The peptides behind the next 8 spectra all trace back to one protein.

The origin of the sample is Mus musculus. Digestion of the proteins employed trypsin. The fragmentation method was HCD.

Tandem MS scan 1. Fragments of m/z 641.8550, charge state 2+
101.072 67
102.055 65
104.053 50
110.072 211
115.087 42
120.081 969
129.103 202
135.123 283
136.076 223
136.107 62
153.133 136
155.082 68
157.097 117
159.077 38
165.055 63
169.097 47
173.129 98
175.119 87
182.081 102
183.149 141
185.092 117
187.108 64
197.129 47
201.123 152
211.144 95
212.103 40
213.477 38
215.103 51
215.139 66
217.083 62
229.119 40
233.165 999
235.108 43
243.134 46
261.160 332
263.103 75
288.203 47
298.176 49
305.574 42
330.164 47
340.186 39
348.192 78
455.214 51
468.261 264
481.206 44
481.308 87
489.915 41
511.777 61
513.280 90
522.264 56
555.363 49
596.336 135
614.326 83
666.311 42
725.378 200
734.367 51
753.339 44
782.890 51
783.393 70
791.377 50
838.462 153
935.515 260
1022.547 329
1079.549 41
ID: FISPLEDQTVK[+6.0201]
Match confidence: 99%
Labelled peaks:
Imm-Q 101.072
Imm-E 102.055
Imm-F 120.081
y1-H2O 135.123
y1-NH3 136.107
y1 153.133
SP-CO internal 157.097
IS-CO internal 173.129
PL-CO internal 183.149
SP internal 185.092
IS internal 201.123
PL internal 211.144
LE-CO internal 215.139
a2 233.165
LE internal 243.134
b2 261.160
ISP internal 298.176
PLE internal 340.186
b3 348.192
PLED internal 455.214
y8++ 468.261
y4 481.308
y9++ 511.777
y5 596.336
y6 725.378
y7 838.462
y8 935.515
y9 1022.547

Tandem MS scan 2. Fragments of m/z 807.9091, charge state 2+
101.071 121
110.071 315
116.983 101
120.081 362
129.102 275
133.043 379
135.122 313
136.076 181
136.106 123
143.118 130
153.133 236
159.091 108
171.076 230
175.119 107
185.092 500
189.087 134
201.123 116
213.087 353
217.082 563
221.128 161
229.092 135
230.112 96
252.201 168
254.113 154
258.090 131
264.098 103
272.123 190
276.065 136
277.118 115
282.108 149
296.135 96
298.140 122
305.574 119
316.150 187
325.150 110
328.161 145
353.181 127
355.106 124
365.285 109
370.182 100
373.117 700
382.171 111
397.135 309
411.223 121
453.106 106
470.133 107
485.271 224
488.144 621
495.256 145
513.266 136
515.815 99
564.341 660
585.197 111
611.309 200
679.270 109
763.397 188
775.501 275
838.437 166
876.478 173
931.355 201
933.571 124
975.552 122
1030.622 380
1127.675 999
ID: DPC[+57.0215]DPPGTPEAIIVK[+6.0201]
Match confidence: 99%
Labelled peaks:
Imm-C(cam) 133.043
y1-H2O 135.122
y1-NH3 136.106
y1 153.133
a2 185.092
b2 213.087
y2 252.201
PC[+57.0215] internal 258.090
C[+57.0215]D internal 276.065
PEA internal 298.140
PPGT internal 353.181
b3-H2O 355.106
y3 365.285
b3 373.117
PEAI internal 411.223
b4-H2O 470.133
b4 488.144
y10++ 515.815
y11++ 564.341
b5 585.197
y7 775.501
y9 933.571
y10 1030.622
y11 1127.675

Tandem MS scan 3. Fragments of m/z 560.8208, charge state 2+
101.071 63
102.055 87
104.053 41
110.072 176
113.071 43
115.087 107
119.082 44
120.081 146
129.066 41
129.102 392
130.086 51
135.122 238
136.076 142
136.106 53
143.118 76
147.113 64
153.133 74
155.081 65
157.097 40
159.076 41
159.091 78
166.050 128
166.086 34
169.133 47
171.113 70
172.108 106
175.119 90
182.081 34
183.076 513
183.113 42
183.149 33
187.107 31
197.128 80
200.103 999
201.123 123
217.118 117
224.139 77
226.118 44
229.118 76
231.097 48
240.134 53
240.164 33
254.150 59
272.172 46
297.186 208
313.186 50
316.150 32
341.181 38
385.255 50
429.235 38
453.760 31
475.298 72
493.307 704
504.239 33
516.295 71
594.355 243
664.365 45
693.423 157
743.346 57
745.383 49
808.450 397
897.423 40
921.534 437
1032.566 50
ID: AQIDVTPVGSK[+6.0201]
Match confidence: 99%
Labelled peaks:
Imm-Q 101.071
VG-CO internal 129.102
y1-H2O 135.122
y1-NH3 136.106
y1 153.133
VG internal 157.097
PV-CO internal 169.133
a2 172.108
b2-NH3 183.076
VT-H2O internal 183.113
PV internal 197.128
b2 200.103
VT internal 201.123
ID internal 229.118
y2 240.164
PVG internal 254.150
y3 297.186
b3 313.186
DVT internal 316.150
PVGS internal 341.181
IDVT internal 429.235
y5-H2O 475.298
y5 493.307
y10-H2O++ 516.295
y6 594.355
y7 693.423
y8 808.450
y9 921.534
y10-NH3 1032.566

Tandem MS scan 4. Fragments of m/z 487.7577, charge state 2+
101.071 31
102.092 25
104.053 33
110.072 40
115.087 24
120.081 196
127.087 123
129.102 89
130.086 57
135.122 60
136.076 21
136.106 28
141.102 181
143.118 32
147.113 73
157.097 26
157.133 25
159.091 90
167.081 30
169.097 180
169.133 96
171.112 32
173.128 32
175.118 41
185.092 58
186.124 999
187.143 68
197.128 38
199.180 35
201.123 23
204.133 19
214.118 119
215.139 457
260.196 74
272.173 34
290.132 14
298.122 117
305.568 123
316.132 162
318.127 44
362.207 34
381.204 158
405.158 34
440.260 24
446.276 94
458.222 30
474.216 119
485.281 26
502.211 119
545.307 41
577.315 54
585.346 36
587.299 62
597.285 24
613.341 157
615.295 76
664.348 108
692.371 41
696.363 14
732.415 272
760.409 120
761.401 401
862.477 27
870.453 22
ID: NVPSMWLK
Match confidence: 99%
Labelled peaks:
Imm-M 104.053
y1-H2O 129.102
y1-NH3 130.086
y1 147.113
Imm-W 159.091
a2 186.124
b2 214.118
y2 260.196
PSM-H2O internal 298.122
PSM internal 316.132
y6++ 381.204
SMW internal 405.158
y3 446.276
PSMW internal 502.211
y4 577.315
PSMWL internal 615.295
y5 664.348
y6 761.401

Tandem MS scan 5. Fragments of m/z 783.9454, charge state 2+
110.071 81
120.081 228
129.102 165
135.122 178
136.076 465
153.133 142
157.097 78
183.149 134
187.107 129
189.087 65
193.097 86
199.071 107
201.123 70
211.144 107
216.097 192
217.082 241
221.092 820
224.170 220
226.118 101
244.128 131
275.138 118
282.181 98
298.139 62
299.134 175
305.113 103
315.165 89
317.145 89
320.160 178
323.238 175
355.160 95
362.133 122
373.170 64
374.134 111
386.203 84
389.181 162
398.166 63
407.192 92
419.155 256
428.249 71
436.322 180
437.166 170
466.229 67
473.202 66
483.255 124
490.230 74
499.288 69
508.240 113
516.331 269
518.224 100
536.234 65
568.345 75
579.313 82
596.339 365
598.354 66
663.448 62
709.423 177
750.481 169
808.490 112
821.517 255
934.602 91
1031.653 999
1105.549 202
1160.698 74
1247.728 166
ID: YGVSEPLASNIIVAK[+6.0201]
Match confidence: 99%
Labelled peaks:
GV-CO internal 129.102
y1-H2O 135.122
Imm-Y 136.076
y1 153.133
GV internal 157.097
PL-CO internal 183.149
VS internal 187.107
SE-CO internal 189.087
a2 193.097
SE-H2O internal 199.071
PL internal 211.144
SE internal 217.082
b2 221.092
y2 224.170
GVS-H2O internal 226.118
GVS internal 244.128
PLA internal 282.181
SNI internal 315.165
b3 320.160
y3 323.238
GVSE internal 373.170
LASN internal 386.203
b4-H2O 389.181
b4 407.192
SNII internal 428.249
y4 436.322
PLASN internal 483.255
a5 508.240
y10++ 516.331
b5-H2O 518.224
b5 536.234
PLASNI internal 596.339
y6 663.448
y7 750.481
y8 821.517
y9 934.602
y10 1031.653
y11 1160.698
y12 1247.728

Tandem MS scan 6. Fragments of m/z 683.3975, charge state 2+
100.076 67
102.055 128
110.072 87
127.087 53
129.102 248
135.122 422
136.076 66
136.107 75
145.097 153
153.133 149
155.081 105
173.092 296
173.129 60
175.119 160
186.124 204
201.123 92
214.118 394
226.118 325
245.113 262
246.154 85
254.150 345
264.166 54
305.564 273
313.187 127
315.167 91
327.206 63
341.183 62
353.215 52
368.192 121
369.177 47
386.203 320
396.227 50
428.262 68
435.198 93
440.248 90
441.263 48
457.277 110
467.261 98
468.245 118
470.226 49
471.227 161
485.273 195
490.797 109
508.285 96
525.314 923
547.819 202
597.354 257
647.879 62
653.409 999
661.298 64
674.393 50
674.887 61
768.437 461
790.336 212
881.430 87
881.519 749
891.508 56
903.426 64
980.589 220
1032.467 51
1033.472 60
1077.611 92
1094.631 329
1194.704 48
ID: ATVNVLDKPGPVR
Match confidence: 99%
Labelled peaks:
a2 145.097
b2-H2O 155.081
b2 173.092
TV-CO internal 173.129
y1 175.119
VN-CO internal 186.124
TV internal 201.123
VN internal 214.118
b3-H2O 254.150
VNV internal 313.187
TVN internal 315.167
y6++ 327.206
DKP internal 341.183
b4-H2O 368.192
b4-NH3 369.177
b4 386.203
y4 428.262
y8++ 441.263
a5 457.277
b5-H2O 467.261
b5-NH3 468.245
b5 485.273
y9++ 490.797
y5-NH3 508.285
y5 525.314
y10++ 547.819
y11++ 597.354
y12++ 647.879
y6 653.409
precursor-H2O++ 674.393
precursor-NH3++ 674.887
y7 768.437
y8 881.519
y9 980.589
y10-NH3 1077.611
y10 1094.631

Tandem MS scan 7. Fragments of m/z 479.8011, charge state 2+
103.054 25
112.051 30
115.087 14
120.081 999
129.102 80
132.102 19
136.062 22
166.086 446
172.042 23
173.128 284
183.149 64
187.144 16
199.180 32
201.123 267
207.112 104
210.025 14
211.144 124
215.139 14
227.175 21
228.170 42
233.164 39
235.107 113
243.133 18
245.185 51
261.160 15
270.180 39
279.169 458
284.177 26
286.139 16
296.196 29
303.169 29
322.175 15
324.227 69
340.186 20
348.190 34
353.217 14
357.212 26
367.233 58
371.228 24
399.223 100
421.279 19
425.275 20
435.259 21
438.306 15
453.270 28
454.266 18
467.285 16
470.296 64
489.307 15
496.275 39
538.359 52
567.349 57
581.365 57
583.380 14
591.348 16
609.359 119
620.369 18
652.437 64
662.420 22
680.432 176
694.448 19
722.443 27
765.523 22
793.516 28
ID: VKELPLIF
Match confidence: 99%
Labelled peaks:
Imm-F 120.081
y1 166.086
LI-CO internal 199.180
b2-NH3 211.144
EL-CO internal 215.139
LI internal 227.175
b2 228.170
EL internal 243.133
y2-H2O 261.160
y2 279.169
b5++ 284.177
LPL internal 324.227
b3-NH3 340.186
KEL-H2O internal 353.217
b3 357.212
KEL internal 371.228
b4-NH3 453.270
b4 470.296
y4 489.307
b5 567.349
a6 652.437
b6-H2O 662.420
b6 680.432
a7 765.523
b7 793.516

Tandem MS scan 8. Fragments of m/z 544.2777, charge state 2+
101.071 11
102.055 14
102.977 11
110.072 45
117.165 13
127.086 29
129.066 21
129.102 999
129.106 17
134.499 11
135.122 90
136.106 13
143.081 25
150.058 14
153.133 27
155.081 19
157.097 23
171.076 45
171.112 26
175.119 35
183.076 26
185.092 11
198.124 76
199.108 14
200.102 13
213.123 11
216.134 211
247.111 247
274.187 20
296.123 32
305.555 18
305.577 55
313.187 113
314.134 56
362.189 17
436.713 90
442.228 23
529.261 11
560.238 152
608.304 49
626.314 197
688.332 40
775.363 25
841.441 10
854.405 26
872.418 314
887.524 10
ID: SKPSKPSEPM
Match confidence: 99%
Labelled peaks:
Imm-E 102.055
y1 150.058
b2-H2O 198.124
b2-NH3 199.108
b2 216.134
y2 247.111
PSE-H2O internal 296.123
b3 313.187
PSE internal 314.134
y8++ 436.713
KPSE internal 442.228
y5 560.238
PSKPSE internal 626.314
y6 688.332
y7 775.363
b8 841.441
y8-H2O 854.405
y8 872.418

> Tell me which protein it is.
Titin (Ttn, A2ASS6).